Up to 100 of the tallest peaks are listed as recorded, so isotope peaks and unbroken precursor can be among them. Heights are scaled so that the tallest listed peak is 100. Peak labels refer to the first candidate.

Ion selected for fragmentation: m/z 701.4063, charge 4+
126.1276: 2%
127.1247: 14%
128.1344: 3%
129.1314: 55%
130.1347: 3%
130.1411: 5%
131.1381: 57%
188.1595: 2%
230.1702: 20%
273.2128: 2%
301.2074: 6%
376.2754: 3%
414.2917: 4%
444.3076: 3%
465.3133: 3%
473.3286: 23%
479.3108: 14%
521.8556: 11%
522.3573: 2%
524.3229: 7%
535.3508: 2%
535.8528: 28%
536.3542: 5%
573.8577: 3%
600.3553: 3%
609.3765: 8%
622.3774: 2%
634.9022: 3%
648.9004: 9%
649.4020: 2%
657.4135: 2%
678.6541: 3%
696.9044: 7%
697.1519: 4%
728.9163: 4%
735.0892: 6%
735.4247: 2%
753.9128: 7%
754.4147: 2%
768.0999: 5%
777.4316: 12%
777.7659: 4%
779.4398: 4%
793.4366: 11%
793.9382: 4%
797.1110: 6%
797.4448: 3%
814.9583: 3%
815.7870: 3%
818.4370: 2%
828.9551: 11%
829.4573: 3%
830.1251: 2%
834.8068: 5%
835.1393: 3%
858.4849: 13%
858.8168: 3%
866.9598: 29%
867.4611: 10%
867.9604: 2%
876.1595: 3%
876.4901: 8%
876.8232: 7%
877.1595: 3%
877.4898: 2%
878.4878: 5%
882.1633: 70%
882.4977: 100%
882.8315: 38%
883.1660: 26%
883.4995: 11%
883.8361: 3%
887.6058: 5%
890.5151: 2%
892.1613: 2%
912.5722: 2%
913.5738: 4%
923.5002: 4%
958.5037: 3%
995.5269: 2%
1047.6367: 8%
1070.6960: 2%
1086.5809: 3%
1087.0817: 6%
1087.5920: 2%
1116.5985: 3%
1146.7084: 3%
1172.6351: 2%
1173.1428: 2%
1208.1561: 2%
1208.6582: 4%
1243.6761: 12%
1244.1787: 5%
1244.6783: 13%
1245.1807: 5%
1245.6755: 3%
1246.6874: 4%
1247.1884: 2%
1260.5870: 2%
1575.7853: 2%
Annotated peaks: 376.2754 [y(1) +K[TMT6plex]], 473.3286 [y(2) +P], 887.6058 [y(4) +GK[TMT6plex]], 444.3076 [y(4)^2], 1047.6367 [y(5) +C[Carbamidomethyl]], 524.3229 [y(5)^2], 1146.7084 [y(6) +V], 573.8577 [y(6)^2], 609.3765 [y(7)^2 +A], 753.9128 [y(9)^2 +C[Carbamidomethyl]E], 818.4370 [y(10)^2 +E], 866.9598 [y(11)^2 +P], 923.5002 [y(12)^2 +L], 735.0892 [y(13)^3 +K[TMT6plex]], 797.1110 [y(15)^3 +GE], 834.8068 [y(16)^3 +I], 301.2074 [b(1) +[TMT6plex]-A], 414.2917 [b(2) +I], 600.3553 [b(4) +GE], 479.3108 [b(5)^2 +K[TMT6plex]], 1070.6960 [b(6) +L], 535.8528 [b(6)^2], 648.9004 [b(8)^2 +PE], 728.9163 [b(9)^2 +C[Carbamidomethyl]], 793.4366 [b(10)^2 +E], 828.9551 [b(11)^2 +A], 878.4878 [b(12)^2 +V], 958.5037 [b(13)^2 +C[Carbamidomethyl]], 777.4316 [b(15)^3 +GK[TMT6plex]], 273.2128 [a(1)], 696.9044 [p-18^4], 697.1519 [p-17^4], 657.4135 [int(IGEK[TMT6plex])], 230.1702 [tag ion], 126.1276 [reporter], 127.1247 [reporter], 128.1344 [reporter], 129.1314 [reporter], 130.1347 [reporter], 130.1411 [reporter], 131.1381 [reporter], 536.3542 [b(6)^2 iso1], 649.4020 [b(8)^2 iso1], 735.4247 [y(13)^3 iso1], 754.4147 [y(9)^2 iso1], 777.7659 [b(15)^3 iso1], 793.9382 [b(10)^2 iso1], 797.4448 [y(15)^3 iso1], 829.4573 [b(11)^2 iso1], 835.1393 [y(16)^3 iso1], 867.4611 [y(11)^2 iso1], 867.9604 [y(11)^2 iso2]
Sequence: [TMT6plex]-AIGEK[TMT6plex]LPEC[Carbamidomethyl]EAVC[Carbamidomethyl]GK[TMT6plex]PK[TMT6plex] (confidence 99%)
Modified residues: a TMT 6/10/11-plex tag on the N-terminus, a TMT 6/10/11-plex tag on K5, carbamidomethylation on C9, carbamidomethylation on C13, a TMT 6/10/11-plex tag on K15 and a TMT 6/10/11-plex tag on K17; Formula: C112[13C]16H216N26[15N]4O34S2; Calculated monoisotopic mass: 2801.5955 Da; Precursor error: +0.2 ppm; Share of listed intensity explained: 52%; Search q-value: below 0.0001; Precursor neutral mass: 2801.596 Da; Residues whose order the peaks leave open: G3-E4, G14-K15

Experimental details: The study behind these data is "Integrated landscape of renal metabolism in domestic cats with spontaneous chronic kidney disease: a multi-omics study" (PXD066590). The sample derives from Felis catus. Sample details: material: kidney medulla. Digestion enzyme: trypsin. MS instrument: Orbitrap Fusion Lumos.